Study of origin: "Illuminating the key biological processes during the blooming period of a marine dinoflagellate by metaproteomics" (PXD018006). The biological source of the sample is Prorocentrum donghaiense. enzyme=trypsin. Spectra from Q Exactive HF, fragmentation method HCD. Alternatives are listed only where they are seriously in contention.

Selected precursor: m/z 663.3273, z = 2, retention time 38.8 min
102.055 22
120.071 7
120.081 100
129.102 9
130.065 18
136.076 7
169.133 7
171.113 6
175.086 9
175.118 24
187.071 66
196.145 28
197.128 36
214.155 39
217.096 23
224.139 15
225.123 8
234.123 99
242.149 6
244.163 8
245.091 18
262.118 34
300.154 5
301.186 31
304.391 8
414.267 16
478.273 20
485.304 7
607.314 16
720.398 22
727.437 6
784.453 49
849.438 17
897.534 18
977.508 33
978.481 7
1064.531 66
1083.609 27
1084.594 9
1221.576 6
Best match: NFSGAELEGFVR
Confidence: very high
Next best: none
Modifications: none
Calculated mass: 1324.6412 Da
Precursor mass error: -0.8 ppm
Intensity explained: 57%
Backbone bonds with an ion: 7 of 11
Protein: Vesicle-fusing ATPase (PCOR1329_LOCUS10397, A0ABN9QDN9)
Observed mass: 1324.640 Da
Peak identities: 102.055 [imm E], 120.081 [imm F], 175.118 [y1], 187.071 [internal EG], 234.123 [a2], 245.091 [b2-17], 262.118 [b2], 300.154 [internal LEG], 478.273 [y4], 607.314 [y5], 720.398 [y6], 849.438 [y7], 977.508 [y9], 1064.531 [y10]